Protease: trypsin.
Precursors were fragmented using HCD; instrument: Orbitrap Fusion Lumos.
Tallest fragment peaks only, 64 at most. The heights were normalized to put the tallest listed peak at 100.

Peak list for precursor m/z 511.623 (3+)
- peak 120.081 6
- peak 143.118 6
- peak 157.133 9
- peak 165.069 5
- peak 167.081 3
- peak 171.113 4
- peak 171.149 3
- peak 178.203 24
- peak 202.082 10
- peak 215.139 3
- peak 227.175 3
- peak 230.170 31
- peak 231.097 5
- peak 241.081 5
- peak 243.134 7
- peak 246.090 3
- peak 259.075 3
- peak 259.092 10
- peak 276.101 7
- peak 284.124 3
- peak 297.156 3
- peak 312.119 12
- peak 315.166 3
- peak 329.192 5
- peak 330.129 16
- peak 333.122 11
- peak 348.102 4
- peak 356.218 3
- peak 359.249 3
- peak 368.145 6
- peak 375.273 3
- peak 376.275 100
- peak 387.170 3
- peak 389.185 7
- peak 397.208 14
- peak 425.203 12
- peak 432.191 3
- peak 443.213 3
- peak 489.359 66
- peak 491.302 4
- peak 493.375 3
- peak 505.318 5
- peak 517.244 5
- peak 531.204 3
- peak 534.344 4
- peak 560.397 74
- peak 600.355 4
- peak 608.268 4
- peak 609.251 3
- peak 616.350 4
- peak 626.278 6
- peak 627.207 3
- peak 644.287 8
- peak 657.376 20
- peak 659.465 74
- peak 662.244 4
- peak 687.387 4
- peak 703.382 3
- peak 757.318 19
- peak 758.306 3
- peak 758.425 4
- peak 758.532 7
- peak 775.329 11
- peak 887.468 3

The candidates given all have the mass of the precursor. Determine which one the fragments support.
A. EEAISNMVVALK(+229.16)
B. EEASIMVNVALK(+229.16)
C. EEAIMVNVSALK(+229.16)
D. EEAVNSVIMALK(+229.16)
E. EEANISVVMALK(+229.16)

Final answer: A, EEAISNMVVALK(+229.16). Count of matched b and y ions: 10 for A, 6 for B, 6 for C, 5 for D and 6 for E.

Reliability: very strong, 99%
Fragment assignments: y1+ = 376.275, y3+ = 560.397, y4+ = 659.465, y2+ = 489.359, tag ion = 230.170, b7-H2O+ = 757.318, b3+ = 330.129, b4-H2O+ = 425.203, b3-H2O+ = 312.119, b7+ = 775.329, internal-SNM = 333.122, internal-SN = 202.082, b2+ = 259.092, b6+ = 644.287, y5+ = 758.532, internal-VA-CO = 143.118, b6-H2O+ = 626.278, b2-H2O+ = 241.081, a2+ = 231.097, internal-VA = 171.113, b4+ = 443.213, b7-NH3+ = 758.306, internal-ISN = 315.166, internal-NM = 246.090, internal-SNMV = 432.191, internal-ISN-H2O = 297.156, y1-NH3+ = 359.249